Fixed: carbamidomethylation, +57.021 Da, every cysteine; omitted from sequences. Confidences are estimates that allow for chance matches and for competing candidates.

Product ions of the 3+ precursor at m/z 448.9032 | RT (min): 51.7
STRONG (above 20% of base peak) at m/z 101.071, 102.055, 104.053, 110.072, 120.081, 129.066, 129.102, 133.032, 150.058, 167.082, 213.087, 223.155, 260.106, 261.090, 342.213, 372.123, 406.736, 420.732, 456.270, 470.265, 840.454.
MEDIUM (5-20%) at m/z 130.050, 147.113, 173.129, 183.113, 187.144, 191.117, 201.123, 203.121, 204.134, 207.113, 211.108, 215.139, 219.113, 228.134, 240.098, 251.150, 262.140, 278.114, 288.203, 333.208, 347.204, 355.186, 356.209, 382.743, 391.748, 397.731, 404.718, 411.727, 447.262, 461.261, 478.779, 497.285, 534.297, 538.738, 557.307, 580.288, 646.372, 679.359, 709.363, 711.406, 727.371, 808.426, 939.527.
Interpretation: RKPDTIEVQQM
Chance of being right: 99%
Elemental formula: C56H97N17O19S
Calculated mass: 1343.6867 Da
Error: +0.8 ppm
Matched intensity: 49%
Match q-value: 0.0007
Peptide ends: one end was not made by the enzyme
Residues the ladder does not order: R1-D4, T5-I6
Fragment matches: y1 = 150.058, y2 = 278.114, b4 = 497.285, b6 = 711.406, b6²⁺ = 356.209, b7 = 840.454, b7²⁺ = 420.732, b8 = 939.527, b8²⁺ = 470.265, b9²⁺ = 534.297, y2-H2O = 260.106, y2-NH3 = 261.090, b6-H2O²⁺ = 347.204, b7-H2O²⁺ = 411.727, b8-H2O²⁺ = 461.261, immonium Q = 101.071, immonium E = 102.055, immonium M = 104.053

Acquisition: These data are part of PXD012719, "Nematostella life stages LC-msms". Source species: Nematostella vectensis. Proteolytic enzyme: trypsin. Note that the data were acquired on Q Exactive with HCD fragmentation.